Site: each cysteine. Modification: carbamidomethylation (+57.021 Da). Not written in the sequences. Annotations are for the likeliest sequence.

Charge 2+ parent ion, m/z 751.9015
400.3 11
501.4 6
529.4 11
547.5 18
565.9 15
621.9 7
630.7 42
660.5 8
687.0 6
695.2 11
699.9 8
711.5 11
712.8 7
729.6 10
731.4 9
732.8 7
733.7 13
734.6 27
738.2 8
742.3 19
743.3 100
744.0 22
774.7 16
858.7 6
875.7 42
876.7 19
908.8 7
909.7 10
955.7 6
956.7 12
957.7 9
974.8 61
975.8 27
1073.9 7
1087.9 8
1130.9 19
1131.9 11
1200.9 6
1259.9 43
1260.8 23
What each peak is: y3 = 400.3, y4 = 547.5, y5 = 660.5, y6 = 774.7, y7 = 875.7, y8 = 974.8, y9 = 1073.9, y10 = 1130.9, y11 = 1259.9, y12^2+ = 695.2, b5 = 529.4, b7 = 729.6, y7-NH3 = 858.7, b7-H2O = 711.5, a5 = 501.4, y11^2+ or b11^2+ = 630.7, b9 or y8-H2O = 956.7, prec-H2O^2+ = 743.3, y7 isotope = 876.7, y8 isotope = 975.8, y10 isotope = 1131.9, y11 isotope = 1260.8
Putative peptide: NEEGVVTNLFRPK
How sure: confident
Chemical formula: C66H107N19O21 | Theoretical neutral mass: 1501.7889 Da | Error: -0.3 ppm | Share of listed intensity explained: 73% | Bonds covered: 10 of 12 | Source protein: ferredoxin--NADP(+) reductase (SELMODRAFT_25109, D8TAT5) | Taxon: Selaginella moellendorffii

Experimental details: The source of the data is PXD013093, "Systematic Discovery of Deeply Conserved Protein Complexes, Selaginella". Origin (species): Selaginella moellendorffii. Co-fractionation mass spectrometry of a native protein extract from the spike moss Selaginella moellendorffii to discover conserved protein complexes. One extract from green tissue was separated by size exclusion chromatography and by a triple-column ion exchange series, and each fraction was analysed by LC-MS/MS. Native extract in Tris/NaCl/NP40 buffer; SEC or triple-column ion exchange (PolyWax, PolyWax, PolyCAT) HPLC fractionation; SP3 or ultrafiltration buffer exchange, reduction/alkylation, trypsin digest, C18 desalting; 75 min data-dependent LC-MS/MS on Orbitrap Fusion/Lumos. Conditions of this sample: run type: fraction series; material: green tissue; extract: native protein extract, size exclusion chromatography; fraction: SEC fraction 30. Digest: trypsin. Data were collected on Orbitrap Fusion Lumos. Low-resolution MS/MS; allow 0.5 m/z on fragment masses.